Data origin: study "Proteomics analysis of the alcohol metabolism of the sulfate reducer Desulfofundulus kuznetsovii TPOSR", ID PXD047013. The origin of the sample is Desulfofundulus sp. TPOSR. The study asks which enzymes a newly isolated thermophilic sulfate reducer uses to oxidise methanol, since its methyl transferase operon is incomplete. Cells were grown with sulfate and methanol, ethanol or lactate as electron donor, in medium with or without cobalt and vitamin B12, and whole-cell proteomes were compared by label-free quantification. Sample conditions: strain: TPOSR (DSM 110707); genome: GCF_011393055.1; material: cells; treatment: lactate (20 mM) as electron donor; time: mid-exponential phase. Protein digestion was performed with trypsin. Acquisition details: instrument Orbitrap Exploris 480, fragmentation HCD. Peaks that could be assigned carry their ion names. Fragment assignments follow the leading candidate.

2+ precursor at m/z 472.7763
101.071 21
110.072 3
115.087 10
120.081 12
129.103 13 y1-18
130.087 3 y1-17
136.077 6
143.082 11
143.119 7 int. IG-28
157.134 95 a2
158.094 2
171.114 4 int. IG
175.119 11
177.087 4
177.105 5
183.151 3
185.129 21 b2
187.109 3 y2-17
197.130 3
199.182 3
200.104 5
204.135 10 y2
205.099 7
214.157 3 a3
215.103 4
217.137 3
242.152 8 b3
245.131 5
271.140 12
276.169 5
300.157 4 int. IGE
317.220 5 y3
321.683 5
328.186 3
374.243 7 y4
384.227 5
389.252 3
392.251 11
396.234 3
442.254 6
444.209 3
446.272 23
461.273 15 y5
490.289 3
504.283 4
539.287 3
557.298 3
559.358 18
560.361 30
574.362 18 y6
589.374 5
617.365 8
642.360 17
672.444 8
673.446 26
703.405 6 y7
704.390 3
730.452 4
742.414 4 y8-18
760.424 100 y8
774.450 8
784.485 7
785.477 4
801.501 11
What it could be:
- AIGELSGLGK (near certain, 99%)
Elemental formula: C41H73N11O14
Error: +4.4 ppm
Matched intensity: 48%
Bond coverage: 7 of 9
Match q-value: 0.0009
Observed mass: 943.538 Da
Residues whose order the peaks leave open: A1-I2, G9-K10
Probably co-isolated: AAQLLGITR/2 at m/z 471.79, with 143.082 b2; 175.119 y1; 271.140 b3; 276.169 y2; 384.227 b4; 389.252 y3; 446.272 y4; 559.358 y5; 672.444 y6